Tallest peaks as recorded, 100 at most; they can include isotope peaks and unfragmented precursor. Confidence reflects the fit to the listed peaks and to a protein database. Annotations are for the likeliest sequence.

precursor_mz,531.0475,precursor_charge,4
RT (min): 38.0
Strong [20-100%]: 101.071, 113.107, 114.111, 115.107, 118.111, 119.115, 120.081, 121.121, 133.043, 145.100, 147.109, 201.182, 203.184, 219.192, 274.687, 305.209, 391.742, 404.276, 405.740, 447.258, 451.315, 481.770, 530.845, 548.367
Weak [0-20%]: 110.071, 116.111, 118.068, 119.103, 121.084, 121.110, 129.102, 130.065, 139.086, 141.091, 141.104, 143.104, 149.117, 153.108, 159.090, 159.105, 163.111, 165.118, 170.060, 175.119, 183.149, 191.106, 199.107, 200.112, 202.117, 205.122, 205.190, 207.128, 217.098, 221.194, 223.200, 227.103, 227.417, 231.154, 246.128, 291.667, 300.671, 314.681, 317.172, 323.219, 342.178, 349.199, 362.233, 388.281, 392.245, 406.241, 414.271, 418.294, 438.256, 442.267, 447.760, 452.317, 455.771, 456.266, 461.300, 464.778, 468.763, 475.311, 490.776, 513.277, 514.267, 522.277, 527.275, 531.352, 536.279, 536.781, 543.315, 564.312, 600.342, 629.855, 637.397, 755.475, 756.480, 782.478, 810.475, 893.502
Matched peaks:
immonium Q 101.07
immonium H 110.07
reporter ion 113.11
reporter ion 114.11
reporter ion 115.11
reporter ion 116.11
reporter ion 118.11
reporter ion 119.10
reporter ion 119.12
reporter ion 121.11
reporter ion 121.12
immonium C(cam) 133.04
y2++ 274.69
b3-H2O++ 291.67
b3++ 300.67
tag ion 305.21
b4++ 349.20
b5++ 405.74
b5++ M+1 406.24
a1 414.27
b1 442.27
b6-H2O++ 447.26
b6-H2O++ M+1 447.76
y1 451.32
y1 M+1 452.32
b6++ 456.27
b7-H2O++ 527.28
b7++ 536.28
b7++ M+1 536.78
b2 543.32
y2 548.37
b3 600.34
a5 782.48
b5 810.48
b6-H2O 893.50
Suggested sequence: [+304.2054]-HTGPITC[+57.0215]LQFNPK[+304.2054], 0.99
Mods: an iTRAQ 8-plex tag on the N-terminus, carbamidomethylation on C7 and an iTRAQ 8-plex tag on K13 | Calculated mass: 2120.1662 Da | Error: -2.5 ppm | Intensity explained: 52% | Backbone bonds with an ion: 9 of 12 | Measured neutral mass: 2120.161 Da

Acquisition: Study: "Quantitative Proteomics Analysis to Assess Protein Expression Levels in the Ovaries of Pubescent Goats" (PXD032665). Organism(s): Capra hircus. Recorded for this sample: strain: Anhui white goat; material: ovary; itraq mix: prepubertal and pubertal ovaries. Proteins were proteolysed with trypsin. Spectra were acquired on Q Exactive HF.